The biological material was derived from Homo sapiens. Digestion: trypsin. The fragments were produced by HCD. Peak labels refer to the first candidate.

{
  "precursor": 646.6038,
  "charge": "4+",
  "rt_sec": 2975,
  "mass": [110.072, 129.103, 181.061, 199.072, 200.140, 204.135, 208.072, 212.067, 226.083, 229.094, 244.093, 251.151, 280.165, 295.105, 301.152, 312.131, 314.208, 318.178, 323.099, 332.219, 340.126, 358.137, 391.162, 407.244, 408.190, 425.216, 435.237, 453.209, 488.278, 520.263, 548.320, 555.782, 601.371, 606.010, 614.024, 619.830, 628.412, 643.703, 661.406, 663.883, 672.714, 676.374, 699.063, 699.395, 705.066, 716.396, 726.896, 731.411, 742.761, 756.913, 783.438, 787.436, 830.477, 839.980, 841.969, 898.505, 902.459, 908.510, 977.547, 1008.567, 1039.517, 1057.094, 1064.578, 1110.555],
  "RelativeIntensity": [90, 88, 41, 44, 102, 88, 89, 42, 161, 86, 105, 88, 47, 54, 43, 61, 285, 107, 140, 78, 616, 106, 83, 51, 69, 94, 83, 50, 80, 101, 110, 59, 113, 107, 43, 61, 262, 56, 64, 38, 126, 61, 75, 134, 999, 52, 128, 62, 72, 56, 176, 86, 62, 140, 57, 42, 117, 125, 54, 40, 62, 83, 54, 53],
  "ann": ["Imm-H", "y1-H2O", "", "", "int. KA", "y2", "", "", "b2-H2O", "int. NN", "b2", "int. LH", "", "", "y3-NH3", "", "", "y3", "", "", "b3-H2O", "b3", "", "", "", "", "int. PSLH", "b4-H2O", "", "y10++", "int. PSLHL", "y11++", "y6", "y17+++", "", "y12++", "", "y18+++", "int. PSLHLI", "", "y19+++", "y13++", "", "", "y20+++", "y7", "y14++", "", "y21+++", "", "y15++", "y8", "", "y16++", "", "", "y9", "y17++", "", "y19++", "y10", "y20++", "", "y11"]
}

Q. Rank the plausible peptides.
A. ENNLPSLHLITIKAHDADLGINGK - confident

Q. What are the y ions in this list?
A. y2, y3, y6, y7, y8, y9, y10, y11, y12, y13, y14, y15, y16, y17, y18, y19, y20 and y21.

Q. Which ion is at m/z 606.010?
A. The signal at m/z 606.010 is annotated y17+++: the last 17 residues (HLITIKAHDADLGINGK), charge 3+.

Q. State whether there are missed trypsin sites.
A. Missed after K13; count 1.

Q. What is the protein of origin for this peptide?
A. Protocadherin-12 (PCDH12, Q9NPG4), residues 471 to 494.